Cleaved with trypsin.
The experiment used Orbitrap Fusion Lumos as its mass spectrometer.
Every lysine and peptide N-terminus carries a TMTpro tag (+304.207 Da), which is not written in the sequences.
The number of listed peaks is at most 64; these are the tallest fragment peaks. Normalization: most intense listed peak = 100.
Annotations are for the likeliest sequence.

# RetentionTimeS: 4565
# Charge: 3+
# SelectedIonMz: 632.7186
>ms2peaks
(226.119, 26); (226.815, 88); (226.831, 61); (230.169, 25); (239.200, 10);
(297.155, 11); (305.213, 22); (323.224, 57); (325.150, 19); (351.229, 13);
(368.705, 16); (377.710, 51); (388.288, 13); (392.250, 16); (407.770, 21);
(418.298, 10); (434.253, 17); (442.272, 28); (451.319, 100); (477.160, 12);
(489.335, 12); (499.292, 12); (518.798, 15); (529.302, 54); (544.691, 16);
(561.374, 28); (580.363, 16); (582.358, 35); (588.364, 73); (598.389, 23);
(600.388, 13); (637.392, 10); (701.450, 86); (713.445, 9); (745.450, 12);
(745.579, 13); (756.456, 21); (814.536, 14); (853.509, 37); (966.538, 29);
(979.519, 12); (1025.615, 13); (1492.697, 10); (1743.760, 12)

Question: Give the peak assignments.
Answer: 451.319 is y1 | 701.450 is b4 | 588.364 is b3 | 853.509 is y5 | 598.389 is y2 | 305.213 is cleaved tag | 756.456 is y4 | 392.250 is b1 | 814.536 is b5

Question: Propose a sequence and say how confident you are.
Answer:
1. SPVILAGTPGTFK (99%)